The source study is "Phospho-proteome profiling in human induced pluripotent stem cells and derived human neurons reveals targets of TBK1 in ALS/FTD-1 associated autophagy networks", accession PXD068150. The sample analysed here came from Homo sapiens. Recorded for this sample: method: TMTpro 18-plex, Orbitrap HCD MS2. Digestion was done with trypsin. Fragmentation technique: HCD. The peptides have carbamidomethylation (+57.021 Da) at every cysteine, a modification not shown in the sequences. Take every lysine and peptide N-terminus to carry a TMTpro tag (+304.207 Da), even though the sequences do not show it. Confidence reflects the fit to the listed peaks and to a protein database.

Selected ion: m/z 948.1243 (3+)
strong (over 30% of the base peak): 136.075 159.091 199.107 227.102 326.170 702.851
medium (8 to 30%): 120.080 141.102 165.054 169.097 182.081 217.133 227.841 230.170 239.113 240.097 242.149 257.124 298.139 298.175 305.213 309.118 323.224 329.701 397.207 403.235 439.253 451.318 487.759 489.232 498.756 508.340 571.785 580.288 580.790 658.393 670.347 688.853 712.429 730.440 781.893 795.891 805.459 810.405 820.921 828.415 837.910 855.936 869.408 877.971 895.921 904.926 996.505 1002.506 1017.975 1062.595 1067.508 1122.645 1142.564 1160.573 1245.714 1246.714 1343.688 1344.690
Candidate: RNT(ph)FVGTPFWM(ox)APEVIQQSAY - near certain, 98%
Modified residues: phosphorylation on T3 and oxidation on M11
Molecular formula: C121[13C]7H190N29[15N]2O38PS
Precursor mass error: -0.4 ppm
Matched intensity: 48%
Bond coverage: 9 of 20
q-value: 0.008
Source protein: Serine/threonine-protein kinase 26 (STK26, Q9P289)
Protein positions: 176-196
Organism: Homo sapiens
Stretches of unproven order: R1-V5, G6-T7, P8-F9, P13-E14, I16-A20
Peak labels:
326.170: internal-PEV
136.075: imm Y
159.091: imm W
702.851: b(9) 2+
904.926: b(12) 2+
182.081: y(1)
571.785: b(7)-H2O 2+
658.393: b(3)-H3PO4
869.408: b(11) 2+
120.080: imm F
298.139: internal-APE
580.790: b(7) 2+
795.891: b(10) 2+
439.253: internal-PEVI
1142.564: b(7)-H2O
1062.595: b(7)-H3PO4
329.701: b(3)-H3PO4 2+
1160.573: b(7)
1017.975: b(14) 2+
1067.508: b(15) 2+
403.235: b(4)-H3PO4 2+
305.213: tag ion
1002.506: b(5)
397.207: internal-APEV
805.459: b(4)-H3PO4
895.921: b(12)-H2O 2+
855.936: b(12)-H3PO4 2+